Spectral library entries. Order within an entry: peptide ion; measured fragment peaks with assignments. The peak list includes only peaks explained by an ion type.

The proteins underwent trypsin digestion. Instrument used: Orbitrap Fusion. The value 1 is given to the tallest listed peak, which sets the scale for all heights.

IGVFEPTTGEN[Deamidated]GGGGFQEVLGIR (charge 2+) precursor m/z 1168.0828
1789.867:0.61 y18
1591.760:0.13 y16
1490.726:0.29 y15
1433.706:0.11 y14
1304.659:0.52 y13
1189.625:0.58 y12
1146.529:0.06 b11
1132.611:0.15 y11
1075.592:0.07 y10
1031.496:0.07 b10
895.440:1.00 y18(2+)
886.436:0.16 y18-18(2+)
686.422:0.09 y6
601.246:0.14 int(PTTGEN[Deamidated])
557.376:0.05 y5
546.294:0.16 b5
518.297:0.17 a5
486.220:0.08 int(PTTGE)
458.309:0.23 y4
433.208:0.24 int(GVFE)
417.247:0.07 b4
389.254:0.07 a4
345.224:0.28 y3
304.165:0.08 int(GVF)
288.203:0.05 y2
277.118:0.22 int(FE)
270.181:0.17 b3
175.118:0.12 y1
Confidence in the match: 0.99

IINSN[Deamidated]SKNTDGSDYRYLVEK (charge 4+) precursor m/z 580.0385
988.958:0.11 y17(2+)
945.444:0.18 y16(2+)
887.929:0.36 y15(2+)
844.411:0.10 y14(2+)
780.369:0.26 y13(2+)
735.353:0.32 y19(3+)
723.348:0.14 y12(2+)
697.659:1.00 y18(3+)
659.978:0.38 y17(3+) isotope
659.644:0.29 y17(3+)
630.634:0.19 y16(3+)
615.311:0.37 y10(2+)
592.292:0.31 y15(3+)
485.772:0.81 y7(2+)
276.155:0.10 y2
258.145:0.11 y2-18
227.175:0.21 b2
202.082:0.08 int(NS)
199.180:0.89 a2
Confidence in the match: 0.95

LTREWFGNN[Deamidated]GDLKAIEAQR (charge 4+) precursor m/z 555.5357
890.450:0.30 b7
833.433:0.24 b6
815.470:0.27 y7
767.885:0.14 y14(2+) isotope
767.385:0.13 y14(2+)
702.685:0.24 y18(3+)
693.852:1.00 y13(2+)
687.373:0.93 y6
686.360:0.67 b5
685.341:0.31 y13-17(2+)
669.001:0.12 y17(3+)
665.341:0.49 y12(2+)
656.830:0.13 y12-17(2+)
616.341:0.31 y5
608.319:0.82 y11(2+)
573.280:0.11 int(TREW)
550.806:0.59 y10(2+)
503.256:0.39 y4
500.280:0.13 b4
464.782:0.23 y8(2+)
408.239:0.17 y7(2+)
374.215:0.27 y3
343.685:0.11 b5(2+)
187.143:0.14 a2
175.118:0.21 y1
Confidence in the match: 0.98

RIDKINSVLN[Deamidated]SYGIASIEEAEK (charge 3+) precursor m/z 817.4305
1524.745:0.40 y14
1411.658:0.89 y13
1296.632:0.58 y12
1209.601:0.60 y11
1046.538:0.75 y10
1039.616:0.22 b9
989.514:0.22 y9
926.545:0.27 b8
876.433:1.00 y8
811.760:0.32 parent-17(3+)
811.424:0.14 parent-18(3+)
805.396:0.47 y7
787.932:0.13 b14(2+)
762.877:0.18 y14(2+)
740.447:0.17 b6
718.363:0.16 y6
626.402:0.23 b5
621.347:0.19 b11(2+)
605.283:0.18 y5
577.831:0.65 b10(2+)
520.319:0.25 b9(2+)
513.313:0.17 b4
511.311:0.15 b9-18(2+)
476.239:0.13 y4
463.775:0.18 b8(2+)
455.266:0.17 b8-17(2+)
454.772:0.24 b8-18(2+)
385.220:0.20 b3
347.192:0.16 y3
Confidence in the match: 0.99